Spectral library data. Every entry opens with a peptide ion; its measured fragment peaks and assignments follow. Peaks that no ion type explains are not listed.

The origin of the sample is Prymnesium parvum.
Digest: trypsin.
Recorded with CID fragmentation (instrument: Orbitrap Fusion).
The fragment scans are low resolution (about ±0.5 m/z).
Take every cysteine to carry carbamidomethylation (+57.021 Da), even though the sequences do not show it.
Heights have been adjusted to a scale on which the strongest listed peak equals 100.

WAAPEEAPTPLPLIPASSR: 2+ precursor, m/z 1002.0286
517.2=59 "y5"
630.4=12 "y6"
726.4=23 "y7-NH3"
755.3=29 "b7"
837.9=36 "y16++"
840.5=41 "y8"
873.5=13 "y17++"
953.5=51 "y9"
1050.6=31 "y10"
1163.6=28 "b11"
1248.8=100 "y12"
1319.7=15 "y13"
1486.8=47 "b14"
Confidence in the match: confident

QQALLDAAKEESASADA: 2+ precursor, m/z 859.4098
311.1=16 "b3-NH3"
328.2=5 "b3"
345.1=8 "y4-H2O"
363.2=17 "y4"
423.3=15 "b4-H2O"
424.2=18 "b4-NH3"
434.2=4 "y5"
521.2=14 "y6"
537.4=15 "b5-NH3"
554.3=13 "b5"
651.4=5 "b6-H2O"
652.4=7 "b6-NH3"
669.4=9 "b6"
723.3=10 "b7-NH3"
731.4=5 "y15++"
779.4=12 "y8"
794.4=14 "b8-NH3"
811.4=15 "b8"
814.9=46 "b16++"
850.4=100 "precursor-H2O++"
889.4=10 "y9-H2O"
907.4=17 "y9"
939.5=5 "b9"
978.5=14 "y10"
1049.5=14 "y11"
1051.6=6 "b10-NH3"
1068.5=5 "b10"
1164.5=37 "y12"
1179.6=4 "b11-H2O"
1180.5=14 "b11-NH3"
1197.6=16 "b11"
1267.7=10 "b12-NH3"
1277.6=16 "y13"
1284.7=7 "b12"
1337.6=4 "b13-H2O"
1355.7=35 "b13"
1461.7=8 "y15"
Confidence in the match: confident

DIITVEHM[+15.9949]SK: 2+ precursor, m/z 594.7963
201.1=42 "a2"
229.1=49 "b2"
324.2=6 "b3-H2O"
342.2=23 "b3"
381.3=19 "y3"
443.1=14 "b4"
480.9=28 "y8++"
518.2=18 "y4"
586.3=100 "precursor-H2O++"
586.8=62 "precursor-NH3++"
647.2=35 "y5"
648.1=19 "y5 M+1"
746.4=18 "y6"
847.4=52 "y7"
Confidence in the match: confident

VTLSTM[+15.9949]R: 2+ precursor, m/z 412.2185
173.1=44 "a2"
175.1=11 "y1"
201.1=64 "b2"
296.3=28 "b3-H2O"
314.2=11 "b3"
362.7=39 "y6++"
403.2=47 "precursor-H2O++"
423.2=5 "y3"
510.2=51 "y4"
511.3=8 "y4 M+1"
623.3=100 "y5"
624.3=46 "y5 M+1"
724.3=12 "y6"
Confidence in the match: confident